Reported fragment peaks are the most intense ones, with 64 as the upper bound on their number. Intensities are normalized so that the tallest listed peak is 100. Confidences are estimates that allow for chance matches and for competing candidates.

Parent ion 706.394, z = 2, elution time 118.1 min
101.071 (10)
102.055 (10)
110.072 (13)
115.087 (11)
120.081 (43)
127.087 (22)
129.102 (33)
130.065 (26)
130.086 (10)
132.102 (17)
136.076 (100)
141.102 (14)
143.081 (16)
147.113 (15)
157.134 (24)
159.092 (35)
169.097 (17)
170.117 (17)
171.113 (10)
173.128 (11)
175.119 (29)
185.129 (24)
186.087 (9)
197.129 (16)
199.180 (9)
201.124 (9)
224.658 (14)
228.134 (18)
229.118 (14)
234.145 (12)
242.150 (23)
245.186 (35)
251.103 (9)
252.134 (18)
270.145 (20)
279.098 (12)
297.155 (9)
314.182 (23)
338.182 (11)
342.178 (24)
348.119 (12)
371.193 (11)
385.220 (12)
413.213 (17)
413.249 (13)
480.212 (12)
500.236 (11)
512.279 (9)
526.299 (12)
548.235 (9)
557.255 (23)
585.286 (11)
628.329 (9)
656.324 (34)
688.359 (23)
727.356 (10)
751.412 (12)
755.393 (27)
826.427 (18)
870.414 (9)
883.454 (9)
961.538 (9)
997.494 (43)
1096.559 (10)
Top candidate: AAVEEGVVAGGGVALI - 99%
Matched intensity: 29%
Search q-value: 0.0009
Neutral mass: 1410.773 Da
Ions assigned:
| m/z | ion |
|---|---|
| 132.102 | y1 |
| 245.186 | y2 |
| 143.081 | b2 |
| 242.150 | b3 |
| 371.193 | b4 |
| 500.236 | b5 |
| 557.255 | b6 |
| 656.324 | b7 |
| 755.393 | b8 |
| 826.427 | b9 |
| 883.454 | b10 |
| 997.494 | b12 |
| 1096.559 | b13 |
| 115.087 | a2 |
| 628.329 | a7 |
| 186.087 | int. AGG |
| 228.134 | int. VAG |
| 102.055 | imm E |

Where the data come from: Cleaved with trypsin. The instrument was Q Exactive HF, and the fragmentation method was HCD.